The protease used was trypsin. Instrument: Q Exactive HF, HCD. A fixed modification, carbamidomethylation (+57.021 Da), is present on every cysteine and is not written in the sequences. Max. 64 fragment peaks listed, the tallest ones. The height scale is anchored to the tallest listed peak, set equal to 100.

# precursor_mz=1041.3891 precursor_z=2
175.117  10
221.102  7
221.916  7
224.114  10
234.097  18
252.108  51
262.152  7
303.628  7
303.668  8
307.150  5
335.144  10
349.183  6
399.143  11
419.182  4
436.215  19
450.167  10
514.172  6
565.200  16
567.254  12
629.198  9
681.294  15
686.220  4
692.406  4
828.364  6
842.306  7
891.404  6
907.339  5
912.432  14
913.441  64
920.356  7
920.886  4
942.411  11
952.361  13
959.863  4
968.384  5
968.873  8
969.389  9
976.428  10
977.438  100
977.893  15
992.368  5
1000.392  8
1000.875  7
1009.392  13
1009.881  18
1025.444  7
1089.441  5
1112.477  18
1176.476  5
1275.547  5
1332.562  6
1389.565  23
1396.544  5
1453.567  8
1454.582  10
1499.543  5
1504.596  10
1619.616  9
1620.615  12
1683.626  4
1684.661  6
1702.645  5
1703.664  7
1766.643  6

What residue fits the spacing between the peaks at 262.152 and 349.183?
gap=87.031; residue=serine (S); residue mass=87.032

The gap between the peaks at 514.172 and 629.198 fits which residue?
They sit 115.026 apart, and that matches aspartate (D) (residue mass 115.027).

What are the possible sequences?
{"GGHM(ox)DDGGYSM(ox)NFNMSSSR": "99%"}

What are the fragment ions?
b3 252.108
y4 436.215
y10-CH4SO 1112.477
b3-H2O 234.097
b6-CH4SO 565.200
y6 681.294
precursor-CH4SO(2+) 1009.392
y5 567.254
y8 942.411
b4 399.143
y1 175.117
a3 224.114
y13+i 1454.582
b4-CH4SO 335.144
b6 629.198
y13 1453.567
y9-CH4SO 1025.444
y15(2+) 842.306
y2 262.152
y7 828.364
y3 349.183
y12-CH4SO 1332.562
b5 514.172
y12 1396.544
y11-CH4SO 1275.547
y10 1176.476
y9 1089.441
y16-NH3(2+) 907.339
y15 1683.626
y4-NH3 419.182
b7 686.220

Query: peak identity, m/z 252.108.
The ion b3 gives the peak at m/z 252.108; it corresponds to the first 3 residues (GGH), charge 1+.

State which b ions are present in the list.
b3, b4, b5, b6 and b7.

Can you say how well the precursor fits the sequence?
The calculated m/z is 1041.3909, so the error is -1.8 ppm.